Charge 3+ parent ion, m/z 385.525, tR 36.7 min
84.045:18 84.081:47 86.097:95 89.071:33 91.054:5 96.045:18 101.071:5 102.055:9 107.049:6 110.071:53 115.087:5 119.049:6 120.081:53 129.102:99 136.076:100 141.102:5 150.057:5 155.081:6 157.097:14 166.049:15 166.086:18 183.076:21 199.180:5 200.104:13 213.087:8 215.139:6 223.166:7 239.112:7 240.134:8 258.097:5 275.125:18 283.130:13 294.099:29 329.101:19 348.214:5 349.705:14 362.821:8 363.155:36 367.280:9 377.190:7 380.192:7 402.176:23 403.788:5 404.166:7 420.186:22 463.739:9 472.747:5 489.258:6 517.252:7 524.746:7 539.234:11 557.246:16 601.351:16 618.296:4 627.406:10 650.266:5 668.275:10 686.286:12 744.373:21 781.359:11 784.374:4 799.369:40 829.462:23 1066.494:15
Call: AQGVLEHHTY
Assignment confidence: 99%
Monoisotopic mass: 1153.5516 Da
Intensity explained: 56%
Protein match: GPI-anchor transamidase component GPAA1 (GPAA1, O43292)
Residues: 586-595
Protein's organism: Homo sapiens
Order not fixed by the main ion series: A1-Q2, G3-V4, T9-Y10
Ion assignments:
* 84.045 = imm(E-H2O)
* 86.097 = imm(L/I)
* 101.071 = imm(Q)
* 102.055 = imm(E)
* 110.071 = imm(H)
* 129.102 = int GV-CO
* 136.076 = imm(Y)
* 157.097 = int GV
* 183.076 = b2-NH3
* 200.104 = b2
* 239.112 = b3-H2O
* 275.125 = int HH
* 283.130 = y2
* 380.192 = int LEH
* 402.176 = y3-H2O
* 404.166 = int EHH
* 420.186 = y3
* 517.252 = int LEHH
* 539.234 = y4-H2O
* 557.246 = y4
* 668.275 = y5-H2O
* 686.286 = y5
* 781.359 = y6-H2O
* 799.369 = y6
* 1066.494 = y9-NH3

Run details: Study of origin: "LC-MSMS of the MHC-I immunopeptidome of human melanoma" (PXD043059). Organism(s): Homo sapiens. The sample: extract: MHC class I immunoprecipitated peptides. Digestion enzyme: none used. MS used: orbitrap.